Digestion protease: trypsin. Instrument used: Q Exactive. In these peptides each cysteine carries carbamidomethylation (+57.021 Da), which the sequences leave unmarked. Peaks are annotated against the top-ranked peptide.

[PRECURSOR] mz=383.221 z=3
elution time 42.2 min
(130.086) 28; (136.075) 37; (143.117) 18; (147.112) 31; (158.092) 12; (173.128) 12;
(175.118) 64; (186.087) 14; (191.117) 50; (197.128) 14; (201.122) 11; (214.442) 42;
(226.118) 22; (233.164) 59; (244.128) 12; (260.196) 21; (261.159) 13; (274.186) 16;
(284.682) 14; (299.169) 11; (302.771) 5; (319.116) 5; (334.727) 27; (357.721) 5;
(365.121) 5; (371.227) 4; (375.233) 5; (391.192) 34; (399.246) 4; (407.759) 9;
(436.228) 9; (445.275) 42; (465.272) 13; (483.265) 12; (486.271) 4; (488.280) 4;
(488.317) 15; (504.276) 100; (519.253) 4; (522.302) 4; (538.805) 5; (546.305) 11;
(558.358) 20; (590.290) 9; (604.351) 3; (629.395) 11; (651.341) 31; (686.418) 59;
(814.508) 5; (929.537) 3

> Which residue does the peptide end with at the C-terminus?
Residue: lysine (K).

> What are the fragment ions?
147.112: y1, 260.196: y2, 445.275: y4, 558.358: y5, 629.395: y6, 686.418: y7, 814.508: y8, 407.759: y8++, 929.537: y9, 465.272: y9++, 538.805: y10++, 519.253: b5, 590.290: b6, 130.086: y1-NH3, 371.227: y3-NH3, 399.246: y8-NH3++, 191.117: a2, 299.169: LGQ internal, 391.192: FN[Deamidated]K internal

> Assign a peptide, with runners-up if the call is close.
AFN[Deamidated]KGALGQLK (0.99)

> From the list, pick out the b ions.
b5 and b6.

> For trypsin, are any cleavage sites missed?
No cut occurred after K4, so the count is 1.

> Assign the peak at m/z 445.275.
The peak at m/z 445.275 is y4: the last 4 residues (GQLK), charge 1+.

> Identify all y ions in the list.
y1, y2, y4, y5, y6, y7, y8, y9 and y10.